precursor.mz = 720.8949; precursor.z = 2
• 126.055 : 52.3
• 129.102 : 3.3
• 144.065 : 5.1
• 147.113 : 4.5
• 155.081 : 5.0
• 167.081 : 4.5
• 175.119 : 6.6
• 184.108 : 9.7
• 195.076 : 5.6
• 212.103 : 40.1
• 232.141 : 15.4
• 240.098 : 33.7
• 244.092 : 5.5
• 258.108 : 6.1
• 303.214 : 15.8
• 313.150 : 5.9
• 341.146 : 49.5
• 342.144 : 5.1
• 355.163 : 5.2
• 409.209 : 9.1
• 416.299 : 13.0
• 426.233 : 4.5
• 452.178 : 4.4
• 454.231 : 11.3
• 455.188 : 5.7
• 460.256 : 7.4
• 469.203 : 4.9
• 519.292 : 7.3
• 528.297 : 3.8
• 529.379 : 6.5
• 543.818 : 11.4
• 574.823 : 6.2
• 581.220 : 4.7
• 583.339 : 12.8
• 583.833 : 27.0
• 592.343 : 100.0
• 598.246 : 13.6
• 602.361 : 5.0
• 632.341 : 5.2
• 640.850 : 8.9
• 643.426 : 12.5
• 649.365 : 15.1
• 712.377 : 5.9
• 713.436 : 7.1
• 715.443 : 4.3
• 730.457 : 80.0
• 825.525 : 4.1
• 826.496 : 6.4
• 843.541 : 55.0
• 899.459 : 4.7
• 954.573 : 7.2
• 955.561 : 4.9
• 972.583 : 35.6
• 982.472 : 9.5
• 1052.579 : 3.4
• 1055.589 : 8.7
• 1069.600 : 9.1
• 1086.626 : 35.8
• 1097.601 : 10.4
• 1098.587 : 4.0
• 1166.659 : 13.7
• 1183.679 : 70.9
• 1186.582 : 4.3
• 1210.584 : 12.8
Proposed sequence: (+42.01)-TNPNEISNIIRK, 0.99
PTMs: acetylation on the N-terminus
Molecular formula: C61H105N19O21
Intensity explained: 78%
Cleavages seen: 11 of 11
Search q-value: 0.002
Neutral mass: 1439.775 Da
Stretches of unproven order: none
Peak assignments:
• 126.055 : 52.3 "?"
• 129.102 : 3.3 "y1-H2O"
• 144.065 : 5.1 "b1"
• 147.113 : 4.5 "y1"
• 155.081 : 5.0 "?"
• 167.081 : 4.5 "?"
• 175.119 : 6.6 "?"
• 184.108 : 9.7 "int NP-CO"
• 195.076 : 5.6 "?"
• 212.103 : 40.1 "int NP"
• 232.141 : 15.4 "?"
• 240.098 : 33.7 "b2-H2O"
• 244.092 : 5.5 "int NE"
• 258.108 : 6.1 "b2"
• 303.214 : 15.8 "y2"
• 313.150 : 5.9 "?"
• 341.146 : 49.5 "int PNE"
• 342.144 : 5.1 "?"
• 355.163 : 5.2 "b3"
• 409.209 : 9.1 "?"
• 416.299 : 13.0 "y3"
• 426.233 : 4.5 "?"
• 452.178 : 4.4 "b4-NH3"
• 454.231 : 11.3 "int PNEI"
• 455.188 : 5.7 "int NPNE"
• 460.256 : 7.4 "?"
• 469.203 : 4.9 "b4"
• 519.292 : 7.3 "?"
• 528.297 : 3.8 "?"
• 529.379 : 6.5 "y4"
• 543.818 : 11.4 "y9++"
• 574.823 : 6.2 "?"
• 581.220 : 4.7 "b5-NH3"
• 583.339 : 12.8 "y10-H2O++"
• 583.833 : 27.0 "y10-NH3++"
• 592.343 : 100.0 "y10++"
• 598.246 : 13.6 "b5"
• 602.361 : 5.0 "?"
• 632.341 : 5.2 "?"
• 640.850 : 8.9 "y11-NH3++"
• 643.426 : 12.5 "y5"
• 649.365 : 15.1 "y11++"
• 712.377 : 5.9 "precursor-NH3++"
• 713.436 : 7.1 "y6-NH3"
• 715.443 : 4.3 "?"
• 730.457 : 80.0 "y6"
• 825.525 : 4.1 "y7-H2O"
• 826.496 : 6.4 "?"
• 843.541 : 55.0 "y7"
• 899.459 : 4.7 "?"
• 954.573 : 7.2 "y8-H2O"
• 955.561 : 4.9 "y8-NH3"
• 972.583 : 35.6 "y8"
• 982.472 : 9.5 "?"
• 1052.579 : 3.4 "?"
• 1055.589 : 8.7 "?"
• 1069.600 : 9.1 "y9-NH3"
• 1086.626 : 35.8 "y9"
• 1097.601 : 10.4 "?"
• 1098.587 : 4.0 "?"
• 1166.659 : 13.7 "y10-NH3"
• 1183.679 : 70.9 "y10"
• 1186.582 : 4.3 "?"
• 1210.584 : 12.8 "?"

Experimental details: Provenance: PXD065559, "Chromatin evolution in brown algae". Experimental condition: organism: Undaria pinnatifida; medium: Provasoli enriched seawater; extract: acid-extracted histones, in-gel trypsin digest; method: Orbitrap Astral, data-dependent acquisition. The protease here was trypsin. Precursor fragmentation: HCD.